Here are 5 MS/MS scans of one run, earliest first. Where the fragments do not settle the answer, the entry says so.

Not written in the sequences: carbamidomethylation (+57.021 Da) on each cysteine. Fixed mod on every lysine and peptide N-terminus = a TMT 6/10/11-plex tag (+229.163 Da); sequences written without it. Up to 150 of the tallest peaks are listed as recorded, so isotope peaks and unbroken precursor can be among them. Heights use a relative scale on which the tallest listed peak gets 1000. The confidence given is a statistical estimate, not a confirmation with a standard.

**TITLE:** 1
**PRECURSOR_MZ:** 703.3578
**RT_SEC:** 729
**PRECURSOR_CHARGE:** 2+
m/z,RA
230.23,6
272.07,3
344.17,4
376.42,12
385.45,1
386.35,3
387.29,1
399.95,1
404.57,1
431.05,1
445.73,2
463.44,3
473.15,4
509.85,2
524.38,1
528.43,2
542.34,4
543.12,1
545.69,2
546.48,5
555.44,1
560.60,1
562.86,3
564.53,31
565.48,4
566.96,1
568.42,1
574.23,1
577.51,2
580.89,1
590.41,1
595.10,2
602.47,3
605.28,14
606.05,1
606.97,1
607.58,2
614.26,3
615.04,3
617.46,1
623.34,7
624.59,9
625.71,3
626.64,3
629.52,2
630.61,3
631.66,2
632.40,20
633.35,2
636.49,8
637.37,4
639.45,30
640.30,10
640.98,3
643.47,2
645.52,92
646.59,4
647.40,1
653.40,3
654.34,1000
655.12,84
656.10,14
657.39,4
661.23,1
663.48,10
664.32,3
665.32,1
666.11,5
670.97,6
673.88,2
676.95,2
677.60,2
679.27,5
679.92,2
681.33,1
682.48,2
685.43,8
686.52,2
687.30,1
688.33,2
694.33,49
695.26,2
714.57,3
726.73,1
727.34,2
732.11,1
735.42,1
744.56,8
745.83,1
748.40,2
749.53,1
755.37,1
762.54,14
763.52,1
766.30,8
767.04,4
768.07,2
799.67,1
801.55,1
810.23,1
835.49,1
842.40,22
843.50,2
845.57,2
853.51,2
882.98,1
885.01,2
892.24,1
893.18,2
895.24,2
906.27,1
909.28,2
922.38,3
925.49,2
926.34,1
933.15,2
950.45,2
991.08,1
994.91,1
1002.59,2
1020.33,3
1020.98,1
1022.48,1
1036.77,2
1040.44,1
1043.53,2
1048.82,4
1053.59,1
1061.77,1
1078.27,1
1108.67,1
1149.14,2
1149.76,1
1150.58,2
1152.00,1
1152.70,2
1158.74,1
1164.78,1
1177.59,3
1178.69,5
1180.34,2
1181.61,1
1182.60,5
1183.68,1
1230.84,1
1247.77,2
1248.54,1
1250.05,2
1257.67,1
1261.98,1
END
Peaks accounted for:
  654.34 precursor-H3PO4++
  694.33 precursor-H2O++
  564.53 y3
  842.40 b5
  565.48 y3 13C
  843.50 b5 13C
Match: RSSS(+79.97)DTSK - 30%; else RS(+79.97)SSDTSK - 30%; else RSS(+79.97)SDTSK - 25%

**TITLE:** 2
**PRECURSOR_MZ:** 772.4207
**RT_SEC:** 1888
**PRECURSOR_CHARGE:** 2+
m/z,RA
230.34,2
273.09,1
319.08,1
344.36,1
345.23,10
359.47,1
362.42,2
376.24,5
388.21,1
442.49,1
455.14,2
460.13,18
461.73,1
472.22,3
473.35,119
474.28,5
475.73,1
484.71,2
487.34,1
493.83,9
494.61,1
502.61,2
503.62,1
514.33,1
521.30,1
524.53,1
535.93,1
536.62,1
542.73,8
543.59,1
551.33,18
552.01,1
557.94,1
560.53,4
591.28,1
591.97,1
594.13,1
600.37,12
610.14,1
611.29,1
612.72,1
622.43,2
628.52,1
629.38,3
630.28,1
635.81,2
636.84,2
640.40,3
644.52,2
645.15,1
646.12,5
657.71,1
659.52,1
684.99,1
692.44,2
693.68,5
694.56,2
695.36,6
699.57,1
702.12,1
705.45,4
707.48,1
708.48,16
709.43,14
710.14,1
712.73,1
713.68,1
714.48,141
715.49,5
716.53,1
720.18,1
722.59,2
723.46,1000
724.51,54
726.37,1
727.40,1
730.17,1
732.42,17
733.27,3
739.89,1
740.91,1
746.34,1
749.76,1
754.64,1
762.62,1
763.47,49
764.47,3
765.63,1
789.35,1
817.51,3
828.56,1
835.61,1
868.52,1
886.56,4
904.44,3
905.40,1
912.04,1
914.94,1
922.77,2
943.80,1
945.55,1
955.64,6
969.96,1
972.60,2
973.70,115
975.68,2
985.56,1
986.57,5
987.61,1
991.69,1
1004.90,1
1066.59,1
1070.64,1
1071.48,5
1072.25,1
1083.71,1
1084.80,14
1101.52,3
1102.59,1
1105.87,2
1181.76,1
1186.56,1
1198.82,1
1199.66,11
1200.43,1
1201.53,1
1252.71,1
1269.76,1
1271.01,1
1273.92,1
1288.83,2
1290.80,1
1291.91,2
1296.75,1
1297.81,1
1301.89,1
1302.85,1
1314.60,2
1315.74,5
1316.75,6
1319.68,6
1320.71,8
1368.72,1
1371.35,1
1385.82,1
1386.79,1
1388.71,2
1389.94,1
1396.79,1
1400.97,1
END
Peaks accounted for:
  723.46 precursor-H3PO4++
  473.35 y2
  973.70 b5-H3PO4
  763.47 precursor-H2O++
  474.28 y2 13C
Match: DDKSS(+79.97)PK - 80%; else DDKS(+79.97)SPK - 20%

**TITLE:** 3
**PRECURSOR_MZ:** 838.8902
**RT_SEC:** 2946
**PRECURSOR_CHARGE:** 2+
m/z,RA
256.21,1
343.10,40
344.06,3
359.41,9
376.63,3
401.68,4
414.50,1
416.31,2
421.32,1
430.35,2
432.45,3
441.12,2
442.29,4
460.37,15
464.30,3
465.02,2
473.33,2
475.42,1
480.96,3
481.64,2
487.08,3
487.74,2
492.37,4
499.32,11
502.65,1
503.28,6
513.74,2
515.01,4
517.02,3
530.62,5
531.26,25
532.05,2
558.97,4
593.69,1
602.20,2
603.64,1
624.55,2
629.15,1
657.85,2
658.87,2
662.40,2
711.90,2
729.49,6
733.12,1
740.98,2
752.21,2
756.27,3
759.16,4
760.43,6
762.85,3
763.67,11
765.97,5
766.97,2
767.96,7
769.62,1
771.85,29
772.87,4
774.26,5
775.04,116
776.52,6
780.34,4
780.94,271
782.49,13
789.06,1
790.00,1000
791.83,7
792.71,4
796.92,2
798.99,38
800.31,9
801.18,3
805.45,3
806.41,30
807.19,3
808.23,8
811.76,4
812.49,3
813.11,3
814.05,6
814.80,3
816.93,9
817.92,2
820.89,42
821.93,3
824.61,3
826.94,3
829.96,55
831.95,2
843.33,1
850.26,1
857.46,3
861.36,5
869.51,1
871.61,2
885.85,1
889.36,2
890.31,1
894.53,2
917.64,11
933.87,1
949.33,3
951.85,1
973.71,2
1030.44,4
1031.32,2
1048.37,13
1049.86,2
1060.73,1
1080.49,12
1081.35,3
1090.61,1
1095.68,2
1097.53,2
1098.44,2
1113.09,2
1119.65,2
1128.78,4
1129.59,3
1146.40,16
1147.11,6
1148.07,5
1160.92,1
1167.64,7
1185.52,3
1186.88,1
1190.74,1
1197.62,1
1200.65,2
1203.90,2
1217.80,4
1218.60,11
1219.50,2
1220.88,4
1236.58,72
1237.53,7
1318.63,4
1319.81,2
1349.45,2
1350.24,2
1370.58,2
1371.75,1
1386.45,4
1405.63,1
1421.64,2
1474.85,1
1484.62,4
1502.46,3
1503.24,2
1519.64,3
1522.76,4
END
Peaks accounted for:
  790.00 precursor-H3PO4++
  1236.58 b10-H3PO4
  829.96 precursor-H2O++
  343.10 y3
  531.26 b3
  1237.53 b10-H3PO4 13C
Match: ETAPTSTYSS(+79.97)PAR - 80%; else ETAPTSTYS(+79.97)SPAR - 20%

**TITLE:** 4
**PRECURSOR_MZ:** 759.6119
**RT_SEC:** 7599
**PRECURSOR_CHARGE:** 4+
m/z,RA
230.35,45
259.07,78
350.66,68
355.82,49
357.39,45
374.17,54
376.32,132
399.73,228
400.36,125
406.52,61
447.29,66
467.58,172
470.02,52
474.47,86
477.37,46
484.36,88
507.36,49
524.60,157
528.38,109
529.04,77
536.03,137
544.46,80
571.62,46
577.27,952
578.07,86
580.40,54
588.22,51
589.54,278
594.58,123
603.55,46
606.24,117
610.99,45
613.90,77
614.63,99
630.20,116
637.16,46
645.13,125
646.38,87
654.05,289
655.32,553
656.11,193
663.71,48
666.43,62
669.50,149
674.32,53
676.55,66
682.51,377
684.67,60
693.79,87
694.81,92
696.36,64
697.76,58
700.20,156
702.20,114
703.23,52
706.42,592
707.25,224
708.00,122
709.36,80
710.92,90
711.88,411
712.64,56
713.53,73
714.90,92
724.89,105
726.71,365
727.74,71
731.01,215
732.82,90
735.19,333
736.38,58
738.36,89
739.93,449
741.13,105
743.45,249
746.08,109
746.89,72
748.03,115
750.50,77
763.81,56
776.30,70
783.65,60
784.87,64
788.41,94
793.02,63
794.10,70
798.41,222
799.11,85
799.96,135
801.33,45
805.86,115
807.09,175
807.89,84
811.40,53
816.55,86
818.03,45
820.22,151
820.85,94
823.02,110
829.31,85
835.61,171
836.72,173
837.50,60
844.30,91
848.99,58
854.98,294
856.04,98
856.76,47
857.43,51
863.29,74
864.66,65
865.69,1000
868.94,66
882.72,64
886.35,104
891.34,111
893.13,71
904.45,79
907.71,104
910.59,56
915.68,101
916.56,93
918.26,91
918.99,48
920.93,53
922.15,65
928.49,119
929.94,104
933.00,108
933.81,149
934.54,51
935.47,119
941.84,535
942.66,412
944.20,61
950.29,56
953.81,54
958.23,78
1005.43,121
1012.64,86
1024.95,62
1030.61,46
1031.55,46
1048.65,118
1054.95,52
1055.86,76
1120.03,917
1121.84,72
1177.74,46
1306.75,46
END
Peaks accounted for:
  865.69 y13++
  706.42 y11-H3PO4++
  655.32 y9++
  941.84 b14++
  711.88 y10++
  682.51 b10++
  735.19 precursor-H3PO4++++
  798.41 y5
  820.22 b5
  376.32 y1
  1048.65 b7
  929.94 y14++
  816.55 y13-H3PO4++
  507.36 b2
  477.37 y2
Match: YNSPELDEEGYSIRPEEPGS(+79.97)TK - 60%; else YNSPELDEEGYSIRPEEPGST(+79.97)K - 40%

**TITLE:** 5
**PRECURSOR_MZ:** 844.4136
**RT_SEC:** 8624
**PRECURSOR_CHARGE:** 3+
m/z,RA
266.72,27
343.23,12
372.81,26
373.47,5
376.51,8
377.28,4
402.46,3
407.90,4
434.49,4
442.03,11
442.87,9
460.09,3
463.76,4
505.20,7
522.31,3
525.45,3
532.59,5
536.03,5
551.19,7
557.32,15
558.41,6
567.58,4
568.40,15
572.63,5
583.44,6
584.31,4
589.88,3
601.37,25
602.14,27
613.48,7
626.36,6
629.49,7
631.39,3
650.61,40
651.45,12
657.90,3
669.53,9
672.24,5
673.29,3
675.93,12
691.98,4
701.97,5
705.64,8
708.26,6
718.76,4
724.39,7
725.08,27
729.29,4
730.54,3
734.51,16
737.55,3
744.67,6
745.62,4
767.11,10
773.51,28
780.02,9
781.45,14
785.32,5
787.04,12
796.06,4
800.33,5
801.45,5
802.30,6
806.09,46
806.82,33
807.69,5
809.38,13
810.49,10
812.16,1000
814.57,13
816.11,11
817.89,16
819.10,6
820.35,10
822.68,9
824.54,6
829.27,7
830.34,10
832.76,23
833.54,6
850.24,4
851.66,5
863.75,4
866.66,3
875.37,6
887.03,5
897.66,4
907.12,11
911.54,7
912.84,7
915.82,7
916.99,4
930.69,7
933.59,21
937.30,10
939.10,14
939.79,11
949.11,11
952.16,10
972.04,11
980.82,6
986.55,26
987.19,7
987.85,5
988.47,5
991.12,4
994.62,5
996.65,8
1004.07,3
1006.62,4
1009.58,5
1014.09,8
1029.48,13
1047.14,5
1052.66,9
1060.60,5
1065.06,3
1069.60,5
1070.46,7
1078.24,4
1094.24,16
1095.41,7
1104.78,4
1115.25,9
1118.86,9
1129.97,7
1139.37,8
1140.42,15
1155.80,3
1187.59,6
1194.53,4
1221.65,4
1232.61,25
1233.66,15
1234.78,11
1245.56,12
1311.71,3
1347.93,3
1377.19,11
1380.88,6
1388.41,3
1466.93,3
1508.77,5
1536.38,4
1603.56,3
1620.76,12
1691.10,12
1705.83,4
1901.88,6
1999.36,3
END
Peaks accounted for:
  812.16 precursor-H3PO4+++
  650.61 y8++
  773.51 y10++
  266.72 y2++
  986.55 b7
  372.81 y4++
  601.37 y8-H3PO4++
  1232.61 b9
  1233.66 b9 13C
Match: IVDEQGDMDFQIS(+79.97)PDRK - 99%
Share of listed intensity explained: 52%

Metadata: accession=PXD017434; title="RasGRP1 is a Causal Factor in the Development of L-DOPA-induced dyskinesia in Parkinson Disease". Source species: Mus musculus. Striatum lysed in RIPA, acetone precipitated, reduced/alkylated, trypsin digested, TMT labelled and pooled; phosphopeptides enriched with Fe-NTA; nanoLC on PepMap C18 (240 min gradient), Orbitrap Fusion SPS-MS3. Conditions of this sample: material: striatum; treatment: L-DOPA; extract: phosphopeptide enrichment (Fe-NTA). Proteins were proteolysed with trypsin. Instrument: Orbitrap Fusion; fragmentation: CID. Fragments were measured at unit resolution, so match them within 0.5 m/z.